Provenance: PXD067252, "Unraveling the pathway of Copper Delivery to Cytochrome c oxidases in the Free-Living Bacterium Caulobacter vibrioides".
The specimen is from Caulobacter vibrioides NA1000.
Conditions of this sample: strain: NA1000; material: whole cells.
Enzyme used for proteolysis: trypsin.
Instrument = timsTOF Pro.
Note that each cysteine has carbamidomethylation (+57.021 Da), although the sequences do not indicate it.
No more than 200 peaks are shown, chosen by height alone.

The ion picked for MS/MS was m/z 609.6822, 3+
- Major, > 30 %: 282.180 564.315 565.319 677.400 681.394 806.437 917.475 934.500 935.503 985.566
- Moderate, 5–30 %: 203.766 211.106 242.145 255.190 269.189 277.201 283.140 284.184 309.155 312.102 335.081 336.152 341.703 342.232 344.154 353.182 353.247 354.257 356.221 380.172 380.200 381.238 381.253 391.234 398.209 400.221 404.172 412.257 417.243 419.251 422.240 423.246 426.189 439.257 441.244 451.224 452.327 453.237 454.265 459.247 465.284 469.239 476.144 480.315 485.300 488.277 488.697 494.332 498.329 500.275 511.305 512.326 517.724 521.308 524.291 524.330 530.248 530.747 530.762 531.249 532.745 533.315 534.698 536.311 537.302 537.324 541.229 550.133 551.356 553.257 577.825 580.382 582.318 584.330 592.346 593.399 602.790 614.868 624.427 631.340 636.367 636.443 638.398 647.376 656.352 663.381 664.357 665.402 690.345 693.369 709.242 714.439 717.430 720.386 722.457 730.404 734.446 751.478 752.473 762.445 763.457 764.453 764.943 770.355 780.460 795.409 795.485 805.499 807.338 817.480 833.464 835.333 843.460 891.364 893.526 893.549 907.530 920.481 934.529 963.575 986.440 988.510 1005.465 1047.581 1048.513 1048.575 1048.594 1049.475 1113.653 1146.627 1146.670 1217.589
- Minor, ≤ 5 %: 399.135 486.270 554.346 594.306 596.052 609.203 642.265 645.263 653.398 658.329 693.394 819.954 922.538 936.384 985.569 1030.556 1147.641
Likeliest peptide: AASAPAIVVIQEIFGVNK
Confidence: strong, 90%
Calculated monoisotopic mass: 1826.0302 Da
Share of listed intensity explained: 38%
Protein: Carboxymethylenebutenolidase (CCNA_03874, A0A0H3CEA0)
Observed mass: 1826.025 Da
What each peak is: 806.437 = y7; 681.394 = b8; 934.500 = y8; 564.315 = y5; 677.400 = y6; 935.503 = y8+i; 282.180 = int PAI; 917.475 = y8-17; 417.243 = y4; 283.140 = b4-18; 480.315 = int PAIVV; 469.239 = b6; 663.381 = b8-18; 762.445 = b9-18; 524.291 = y9^2; 451.224 = b6-18; 1047.581 = y9; 459.247 = y8-17^2; 1048.594 = y9+i; 1146.670 = y10; 441.244 = a6; 780.460 = b9; 380.200 = b5-18; 533.315 = y15^3; 593.399 = int PAIVVI; 582.318 = b7; 893.549 = b10; 398.209 = b5; 400.221 = y4-17; 1030.556 = y9-17; 653.398 = a8